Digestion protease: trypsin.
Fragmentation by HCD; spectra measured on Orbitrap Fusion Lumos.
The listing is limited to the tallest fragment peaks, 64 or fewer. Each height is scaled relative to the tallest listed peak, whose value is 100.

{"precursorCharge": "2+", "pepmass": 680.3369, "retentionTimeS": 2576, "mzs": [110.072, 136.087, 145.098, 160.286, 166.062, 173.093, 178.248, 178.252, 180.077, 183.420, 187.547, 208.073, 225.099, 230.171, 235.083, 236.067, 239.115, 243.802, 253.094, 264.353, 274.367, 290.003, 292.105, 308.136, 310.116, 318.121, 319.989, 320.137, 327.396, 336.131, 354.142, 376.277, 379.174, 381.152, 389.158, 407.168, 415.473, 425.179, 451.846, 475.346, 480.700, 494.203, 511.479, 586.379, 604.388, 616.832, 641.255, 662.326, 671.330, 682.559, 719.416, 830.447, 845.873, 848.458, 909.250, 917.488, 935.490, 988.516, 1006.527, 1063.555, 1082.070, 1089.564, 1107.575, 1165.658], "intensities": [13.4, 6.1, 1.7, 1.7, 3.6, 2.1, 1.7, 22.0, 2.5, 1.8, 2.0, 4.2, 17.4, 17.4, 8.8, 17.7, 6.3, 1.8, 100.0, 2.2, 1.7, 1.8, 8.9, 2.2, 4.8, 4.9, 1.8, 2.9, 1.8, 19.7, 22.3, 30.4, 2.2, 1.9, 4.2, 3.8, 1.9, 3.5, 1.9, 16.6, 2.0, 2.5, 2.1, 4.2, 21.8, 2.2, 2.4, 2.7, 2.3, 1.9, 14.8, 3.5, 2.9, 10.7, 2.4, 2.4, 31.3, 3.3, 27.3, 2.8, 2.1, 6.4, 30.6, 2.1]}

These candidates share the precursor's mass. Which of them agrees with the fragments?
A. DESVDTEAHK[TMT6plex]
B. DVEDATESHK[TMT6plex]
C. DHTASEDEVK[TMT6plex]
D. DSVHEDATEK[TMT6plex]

Final answer: C, DHTASEDEVK[TMT6plex].

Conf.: 99%
Fragment ions:
m/z 376.277: y1
m/z 475.346: y2
m/z 604.388: y3
m/z 719.416: y4
m/z 848.458: y5
m/z 935.490: y6
m/z 1006.527: y7
m/z 1107.575: y8
m/z 253.094: b2
m/z 354.142: b3
m/z 425.179: b4
m/z 641.255: b6
m/z 586.379: y3-18
m/z 830.447: y5-18
m/z 917.488: y6-18
m/z 988.516: y7-18
m/z 1089.564: y8-18
m/z 235.083: b2-18
m/z 336.131: b3-18
m/z 407.168: b4-18
m/z 494.203: b5-18
m/z 225.099: a2
m/z 671.330: precursor-18(2+)
m/z 145.098: internal TA-28
m/z 173.093: internal TA
m/z 239.115: internal HT
m/z 110.072: H immonium
m/z 230.171: cleaved tag